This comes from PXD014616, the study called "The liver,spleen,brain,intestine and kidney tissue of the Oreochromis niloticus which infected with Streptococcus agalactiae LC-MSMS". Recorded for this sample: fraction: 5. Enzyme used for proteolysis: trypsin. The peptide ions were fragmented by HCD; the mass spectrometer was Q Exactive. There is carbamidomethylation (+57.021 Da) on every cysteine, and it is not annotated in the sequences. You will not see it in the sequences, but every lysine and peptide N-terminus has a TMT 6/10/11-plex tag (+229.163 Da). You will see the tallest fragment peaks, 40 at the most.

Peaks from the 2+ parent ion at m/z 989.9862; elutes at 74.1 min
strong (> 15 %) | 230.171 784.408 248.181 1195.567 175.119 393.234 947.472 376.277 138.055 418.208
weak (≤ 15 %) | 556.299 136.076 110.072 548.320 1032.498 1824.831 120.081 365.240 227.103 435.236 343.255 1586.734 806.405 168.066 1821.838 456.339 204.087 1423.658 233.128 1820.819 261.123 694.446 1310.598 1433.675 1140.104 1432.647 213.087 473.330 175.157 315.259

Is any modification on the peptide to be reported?
No, none.

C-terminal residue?
It is arginine (R).

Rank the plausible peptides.
YYLDYPEEELPYR
Estimated probability: 99%
Lower-ranked matches: n/a

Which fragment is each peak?
175.12 = y1; 435.24 = y3; 548.32 = y4; 806.41 = y6; 1032.50 = y8; 1195.57 = y9; 1310.60 = y10; 1586.73 = y12; 393.23 = b1; 556.30 = b2; 784.41 = b4; 947.47 = b5; 418.21 = y3-NH3; 365.24 = a1; 227.10 = internal PE; 233.13 = internal YP-CO; 261.12 = internal YP; 136.08 = Y immonium; 230.17 = cleaved tag

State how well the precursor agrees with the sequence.
The error is +0.8 ppm, given a calculated m/z of 989.9854.

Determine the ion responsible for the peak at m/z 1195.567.
m/z 1195.567 = y9; the last 9 residues (YPEEELPYR), charge 1+.

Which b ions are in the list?
b1, b2, b4 and b5.